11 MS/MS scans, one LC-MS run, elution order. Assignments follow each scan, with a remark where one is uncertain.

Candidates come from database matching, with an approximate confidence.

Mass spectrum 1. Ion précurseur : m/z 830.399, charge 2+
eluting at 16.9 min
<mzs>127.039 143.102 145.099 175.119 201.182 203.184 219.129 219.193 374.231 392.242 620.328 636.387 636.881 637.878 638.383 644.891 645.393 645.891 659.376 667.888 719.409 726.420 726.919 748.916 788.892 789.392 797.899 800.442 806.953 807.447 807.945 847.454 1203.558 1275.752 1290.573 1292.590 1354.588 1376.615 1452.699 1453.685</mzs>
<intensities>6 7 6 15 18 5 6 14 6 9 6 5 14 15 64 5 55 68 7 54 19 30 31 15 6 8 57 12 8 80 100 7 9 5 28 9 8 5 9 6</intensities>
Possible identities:
1. [iTRAQ8plex]-SGGNVQM[Oxidation]MSQSGR picked at isotope +1 - tentative, 50%
2. [iTRAQ8plex]-SGGNVQMM[Oxidation]SQSGR picked at isotope +1 - doubtful, 35%
3. something else - doubtful, 15%
Source protein: Serine proteinase inhibitor 6 (C7M84_023697, A0A3R7MQC8) | Residues: 331-343 | Species: Penaeus vannamei
Marked peaks (top candidate): y1 (175.12), b1 (392.24), b4 (620.33), b5 (719.41), p-CH4SO^2 (797.90), b6 (847.45)

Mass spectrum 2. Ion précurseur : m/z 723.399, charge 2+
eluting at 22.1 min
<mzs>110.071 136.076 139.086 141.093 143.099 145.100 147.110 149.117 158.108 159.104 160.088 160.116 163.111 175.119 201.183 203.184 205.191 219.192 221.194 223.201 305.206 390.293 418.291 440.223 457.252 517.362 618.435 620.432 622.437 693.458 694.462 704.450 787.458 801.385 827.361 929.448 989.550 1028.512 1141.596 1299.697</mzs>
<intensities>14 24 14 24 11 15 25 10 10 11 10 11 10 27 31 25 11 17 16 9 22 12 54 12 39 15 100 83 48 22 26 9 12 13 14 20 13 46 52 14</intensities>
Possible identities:
1. [iTRAQ8plex]-IVQSQEPANR - confident, 99%
Molecular formula: C54[13C]7H104N19[15N]O20 | Cleavages seen: 5 of 9 | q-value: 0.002 | Source protein: Putative basement membrane-specific heparan sulfate proteoglycan core protein-like (C7M84_024879, A0A423TZT5) | Residues: 35-44 | Species: Penaeus vannamei | Cleavage: one end was not made by the enzyme
Marked peaks: y1 (175.12), b1 (418.29), y4-NH3 (440.22), y4 (457.25), b2 (517.36), y7 (801.39), y8 (929.45), b6 (989.55), y9 (1028.51)

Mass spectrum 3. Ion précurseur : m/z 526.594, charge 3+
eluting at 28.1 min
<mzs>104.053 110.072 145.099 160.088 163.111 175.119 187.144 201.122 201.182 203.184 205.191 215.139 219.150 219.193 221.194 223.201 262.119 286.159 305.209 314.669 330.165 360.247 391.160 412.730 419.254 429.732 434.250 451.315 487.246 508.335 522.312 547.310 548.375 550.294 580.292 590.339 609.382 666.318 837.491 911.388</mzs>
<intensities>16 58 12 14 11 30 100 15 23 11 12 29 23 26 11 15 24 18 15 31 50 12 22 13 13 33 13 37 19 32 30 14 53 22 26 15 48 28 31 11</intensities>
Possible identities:
1. [iTRAQ8plex]-GGMMDDAAPIHR picked at isotope +3 - tentative, 50%
2. something else - tentative, 50%
Marked peaks: immonium M (104.05), immonium H (110.07), y1 (175.12), b2 (419.25), y4 (522.31), b3 (550.29), b6 (911.39)

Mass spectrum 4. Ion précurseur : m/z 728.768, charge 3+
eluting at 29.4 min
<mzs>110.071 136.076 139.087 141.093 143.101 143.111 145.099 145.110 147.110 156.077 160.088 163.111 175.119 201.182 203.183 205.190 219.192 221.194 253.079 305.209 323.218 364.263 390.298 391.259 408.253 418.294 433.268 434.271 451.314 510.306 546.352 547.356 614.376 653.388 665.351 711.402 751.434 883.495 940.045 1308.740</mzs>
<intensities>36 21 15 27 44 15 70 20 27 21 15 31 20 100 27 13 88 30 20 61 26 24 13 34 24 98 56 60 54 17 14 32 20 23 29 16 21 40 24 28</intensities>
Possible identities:
1. [iTRAQ8plex]-LPNK[iTRAQ8plex]EDVAQEK[iTRAQ8plex] picked at isotope +1 - doubtful, 35%
2. something else - leaning, 65%
Marked peaks: a1 (390.30), b1 (418.29), y1 (451.31), b6^2 (653.39), y10^2 (883.50)

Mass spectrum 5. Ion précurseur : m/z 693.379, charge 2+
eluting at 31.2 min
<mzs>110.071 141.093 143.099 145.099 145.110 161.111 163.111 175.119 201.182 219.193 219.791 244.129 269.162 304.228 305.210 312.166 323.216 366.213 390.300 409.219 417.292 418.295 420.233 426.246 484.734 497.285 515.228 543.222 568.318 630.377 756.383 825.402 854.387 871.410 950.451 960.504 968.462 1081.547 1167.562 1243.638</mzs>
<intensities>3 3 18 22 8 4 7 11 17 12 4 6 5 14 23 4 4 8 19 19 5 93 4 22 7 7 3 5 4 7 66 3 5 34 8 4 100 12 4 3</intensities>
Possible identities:
1. [iTRAQ8plex]-LPN[Deamidated]GMAAPPGR - confident, 99%
Molecular formula: C53[13C]7H100N17[15N]O17S | Cleavages seen: 7 of 10 | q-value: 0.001 | Source protein: Putative hemocytin (C7M84_019118, A0A3R7P7D5) | Residues: 963-973 | Species: Penaeus vannamei
Marked peaks: y1 (175.12), y3-NH3 (312.17), a1 (390.30), y4-NH3 (409.22), b1 (418.30), y4 (426.25), y10^2 (484.73), y5 (497.29), PN[Deamidated]GMAA internal (543.22), y6 (568.32), b3 (630.38), y8 (756.38), y9-NH3 (854.39), y9 (871.41), b7 (960.50), y10 (968.46)

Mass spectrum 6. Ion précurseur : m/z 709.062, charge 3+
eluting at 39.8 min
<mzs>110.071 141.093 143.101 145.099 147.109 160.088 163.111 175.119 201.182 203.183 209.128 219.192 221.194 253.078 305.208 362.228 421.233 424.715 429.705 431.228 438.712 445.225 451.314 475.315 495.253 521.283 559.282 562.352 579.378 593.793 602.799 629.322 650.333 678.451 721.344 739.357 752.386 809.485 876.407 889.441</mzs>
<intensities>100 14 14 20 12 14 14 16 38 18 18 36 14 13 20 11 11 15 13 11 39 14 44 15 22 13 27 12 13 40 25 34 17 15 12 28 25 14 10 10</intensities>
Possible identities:
1. [iTRAQ8plex]-FADNHVPGSPFTVK[iTRAQ8plex] picked at isotope +1 - doubtful, 25%
2. something else - leaning, 75%
Marked peaks: immonium H (110.07), b5^2 (445.23), y1 (451.31), b4 (752.39), b5 (889.44)

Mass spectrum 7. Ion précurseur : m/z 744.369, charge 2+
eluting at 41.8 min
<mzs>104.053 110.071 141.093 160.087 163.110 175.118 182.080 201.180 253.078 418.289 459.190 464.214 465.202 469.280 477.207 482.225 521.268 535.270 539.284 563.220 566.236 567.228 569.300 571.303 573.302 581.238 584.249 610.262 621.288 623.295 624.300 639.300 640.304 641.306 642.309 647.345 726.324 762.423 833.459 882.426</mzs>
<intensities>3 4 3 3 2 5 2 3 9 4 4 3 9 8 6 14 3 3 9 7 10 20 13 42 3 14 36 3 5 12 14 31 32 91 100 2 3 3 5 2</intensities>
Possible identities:
1. [iTRAQ8plex]-ISEGAAMQVDY - tentative, 40%
2. something else - tentative, 60%
Marked peaks: immonium M (104.05), y1 (182.08), b1 (418.29), y6 (726.32), b5 (762.42), b6 (833.46)

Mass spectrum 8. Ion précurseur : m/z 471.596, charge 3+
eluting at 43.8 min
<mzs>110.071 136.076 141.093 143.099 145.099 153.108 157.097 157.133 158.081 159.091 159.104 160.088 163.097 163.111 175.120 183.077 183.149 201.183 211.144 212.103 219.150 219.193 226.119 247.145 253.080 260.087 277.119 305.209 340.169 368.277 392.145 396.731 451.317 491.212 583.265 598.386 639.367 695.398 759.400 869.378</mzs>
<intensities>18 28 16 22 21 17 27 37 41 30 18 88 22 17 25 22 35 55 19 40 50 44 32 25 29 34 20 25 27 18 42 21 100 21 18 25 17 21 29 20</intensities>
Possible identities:
1. VFEDLPNFK[iTRAQ8plex] - confident, 99%
Molecular formula: C60[13C]7H101N14[15N]O18 | Cleavages seen: 4 of 8 | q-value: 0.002
Marked peaks: a2 (219.15), b2 (247.15), FED internal (392.15), y4-NH3^2 (396.73), y1 (451.32), b4 (491.21), y2 (598.39), y3-NH3 (695.40)

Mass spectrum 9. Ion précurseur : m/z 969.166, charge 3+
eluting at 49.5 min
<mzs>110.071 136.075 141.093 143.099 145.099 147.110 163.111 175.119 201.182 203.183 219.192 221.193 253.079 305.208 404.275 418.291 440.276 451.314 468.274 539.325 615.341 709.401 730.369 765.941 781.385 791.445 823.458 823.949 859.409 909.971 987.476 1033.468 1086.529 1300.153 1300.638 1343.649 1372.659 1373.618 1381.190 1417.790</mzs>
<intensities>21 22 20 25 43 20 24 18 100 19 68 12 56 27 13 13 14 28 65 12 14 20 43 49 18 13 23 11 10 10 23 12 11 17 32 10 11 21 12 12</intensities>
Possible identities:
1. [iTRAQ8plex]-YFDEQVGDDLPNEVREELK[iTRAQ8plex] picked at isotope +2 - confident, 99%
Molecular formula: C114[13C]14H199N31[15N]2O43 | Cleavages seen: 11 of 18 | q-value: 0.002
Marked peaks: immonium Y (136.08), a1 (440.28), y1 (451.31), b1 (468.27), y6^2 (539.33), b2 (615.34), y9^2 (709.40), b3 (730.37), y10^2 (765.94), y11^2 (823.46), b4 (859.41), b5 (987.48), b6 (1086.53), b9 (1373.62), y9 (1417.79)

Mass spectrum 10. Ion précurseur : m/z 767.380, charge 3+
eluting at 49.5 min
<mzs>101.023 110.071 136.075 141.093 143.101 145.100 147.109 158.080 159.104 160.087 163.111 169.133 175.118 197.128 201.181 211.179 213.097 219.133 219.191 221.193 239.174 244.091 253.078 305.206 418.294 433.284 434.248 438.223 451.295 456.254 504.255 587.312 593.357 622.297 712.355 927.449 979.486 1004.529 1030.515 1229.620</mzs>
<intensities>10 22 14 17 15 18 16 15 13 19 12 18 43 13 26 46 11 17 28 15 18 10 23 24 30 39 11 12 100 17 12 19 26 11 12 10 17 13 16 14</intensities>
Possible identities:
1. [iTRAQ8plex]-EMFTNTGVTINEDEPVIS - tentative, 60%
2. something else - tentative, 40%
Marked peaks: y2 (219.13), b1 (434.25), b3 (712.36), b5 (927.45)

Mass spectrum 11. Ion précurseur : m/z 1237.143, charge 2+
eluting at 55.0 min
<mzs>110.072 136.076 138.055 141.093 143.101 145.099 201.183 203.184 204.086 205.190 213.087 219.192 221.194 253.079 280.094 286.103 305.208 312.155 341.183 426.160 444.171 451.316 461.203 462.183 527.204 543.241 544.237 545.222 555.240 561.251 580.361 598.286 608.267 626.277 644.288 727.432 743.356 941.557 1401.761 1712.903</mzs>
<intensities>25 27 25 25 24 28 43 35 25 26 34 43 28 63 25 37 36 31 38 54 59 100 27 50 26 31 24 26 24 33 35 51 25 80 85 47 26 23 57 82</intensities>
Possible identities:
1. SSESAVTVPDVPSFETLFEK[iTRAQ8plex] - fairly confident, 90%
Molecular formula: C104[13C]7H173N24[15N]O38 | Cleavages seen: 8 of 19 | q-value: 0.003
Marked peaks: PD internal (213.09), b3-H2O (286.10), VPD internal (312.16), b5-H2O (444.17), y1 (451.32), PSFE internal (461.20), b5 (462.18), b6-H2O (543.24), b6 (561.25), y2 (580.36), b7-H2O (644.29), y3 (727.43), b8-H2O (743.36), y5 (941.56), y9 (1401.76), y12 (1712.90)

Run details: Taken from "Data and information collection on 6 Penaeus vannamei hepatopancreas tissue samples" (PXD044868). In terms of species, the sample is from Penaeus vannamei. Recorded for this sample: material: hepatopancreas; treatment: white spot syndrome virus infection; time: 12 h post infection. Proteolysis: trypsin. The instrument used was Q Exactive HF.